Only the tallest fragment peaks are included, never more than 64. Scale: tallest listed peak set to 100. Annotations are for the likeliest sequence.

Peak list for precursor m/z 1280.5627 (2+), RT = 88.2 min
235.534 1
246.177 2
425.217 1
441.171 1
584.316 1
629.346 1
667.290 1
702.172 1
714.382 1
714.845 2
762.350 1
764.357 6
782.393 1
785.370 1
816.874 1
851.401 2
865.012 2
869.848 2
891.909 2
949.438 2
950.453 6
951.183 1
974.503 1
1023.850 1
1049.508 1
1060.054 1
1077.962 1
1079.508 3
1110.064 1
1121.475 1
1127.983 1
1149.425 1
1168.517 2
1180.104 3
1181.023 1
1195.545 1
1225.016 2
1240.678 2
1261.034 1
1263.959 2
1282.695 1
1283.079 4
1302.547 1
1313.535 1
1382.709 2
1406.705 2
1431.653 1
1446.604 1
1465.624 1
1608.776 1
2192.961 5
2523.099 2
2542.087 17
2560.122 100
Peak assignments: 762.350 (b7-H2O+), 764.357 (y6+), 949.438 (y8+), 1465.624 (y12+), 2192.961 (y19+), 2560.122 (p+)
Best candidate: GFYPSDISVEWESNGQPENNYK
Conf.: 60%
Other possibilities: none
Measured neutral mass: 2559.111 Da

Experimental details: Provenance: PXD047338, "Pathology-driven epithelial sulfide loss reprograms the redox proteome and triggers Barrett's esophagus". Organism of origin: Homo sapiens. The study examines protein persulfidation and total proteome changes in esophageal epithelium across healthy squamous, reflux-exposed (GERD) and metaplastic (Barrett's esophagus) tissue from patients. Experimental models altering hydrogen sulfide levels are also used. Experimental condition: material: esophageal biopsy. The protease here was trypsin. The spectra were recorded on timsTOF Pro 2.